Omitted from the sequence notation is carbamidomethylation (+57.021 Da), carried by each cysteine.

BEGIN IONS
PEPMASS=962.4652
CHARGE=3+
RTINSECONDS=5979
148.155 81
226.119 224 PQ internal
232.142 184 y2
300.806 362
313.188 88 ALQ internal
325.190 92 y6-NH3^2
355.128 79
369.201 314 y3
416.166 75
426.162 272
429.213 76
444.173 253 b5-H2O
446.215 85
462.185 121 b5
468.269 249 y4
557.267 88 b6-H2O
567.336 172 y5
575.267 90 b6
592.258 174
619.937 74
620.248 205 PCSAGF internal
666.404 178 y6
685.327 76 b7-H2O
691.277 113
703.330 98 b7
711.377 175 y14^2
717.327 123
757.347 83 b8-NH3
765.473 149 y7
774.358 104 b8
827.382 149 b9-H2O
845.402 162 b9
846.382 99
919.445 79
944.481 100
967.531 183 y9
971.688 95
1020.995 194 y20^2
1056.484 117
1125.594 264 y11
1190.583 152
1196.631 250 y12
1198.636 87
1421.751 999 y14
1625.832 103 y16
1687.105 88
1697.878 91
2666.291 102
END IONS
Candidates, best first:
* ESSSALQAAPCSAGFPQASASDVVVVHGR | confident, 99%
Modified residues: only the fixed ones
Formula: C121H193N37O43S
Calculated monoisotopic mass: 2884.3774 Da
Precursor mass error: -1.2 ppm
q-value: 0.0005
Termini: one end was not made by the enzyme
Order not shown by the fragments: E1-A5, P10-A13, G14-F15, P16-Q17, S19-A20, S21-D22, G28-R29

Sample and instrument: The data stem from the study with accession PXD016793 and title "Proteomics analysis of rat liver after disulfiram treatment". The biological material was derived from Rattus norvegicus. Sample details: strain: Sprague-Dawley; material: liver; treatment: disulfiram; dose: 100 mg/kg body weight; medium: standard diet; time: 12 weeks. Protease for the digest: trypsin. Precursors were fragmented using HCD; instrument: Q Exactive.